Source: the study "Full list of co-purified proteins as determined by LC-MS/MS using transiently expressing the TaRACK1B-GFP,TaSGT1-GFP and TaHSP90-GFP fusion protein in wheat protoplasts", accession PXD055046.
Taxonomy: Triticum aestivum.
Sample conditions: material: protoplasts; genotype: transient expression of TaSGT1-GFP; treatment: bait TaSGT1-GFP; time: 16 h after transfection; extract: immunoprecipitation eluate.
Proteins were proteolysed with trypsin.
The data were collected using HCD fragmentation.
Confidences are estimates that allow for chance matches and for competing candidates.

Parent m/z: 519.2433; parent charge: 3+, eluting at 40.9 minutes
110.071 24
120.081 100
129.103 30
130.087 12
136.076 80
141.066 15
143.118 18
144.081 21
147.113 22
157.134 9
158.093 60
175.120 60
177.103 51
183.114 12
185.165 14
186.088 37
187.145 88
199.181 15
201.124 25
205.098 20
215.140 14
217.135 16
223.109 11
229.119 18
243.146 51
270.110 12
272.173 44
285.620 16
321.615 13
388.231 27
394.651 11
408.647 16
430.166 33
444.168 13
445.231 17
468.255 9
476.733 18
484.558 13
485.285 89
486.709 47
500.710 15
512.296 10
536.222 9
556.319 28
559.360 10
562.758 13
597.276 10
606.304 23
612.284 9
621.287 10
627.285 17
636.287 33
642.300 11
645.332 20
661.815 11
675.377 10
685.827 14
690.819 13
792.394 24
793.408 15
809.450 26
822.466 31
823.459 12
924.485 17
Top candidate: NAVFGDSSALAPGGVR, carrying a calcium ion in place of two protons (+37.947 Da) at an undetermined site
Match confidence: 0.40
Ion assignments:
  175.120 y1
  388.231 y4
  485.285 y5
  243.146 y5^2+
  556.319 y6
  562.758 y12^2+
  636.287 y13^2+
  685.827 y14^2+
  186.088 b2
  468.255 y5-NH3
  627.285 y13-H2O^2+
  158.093 a2
  120.081 imm. F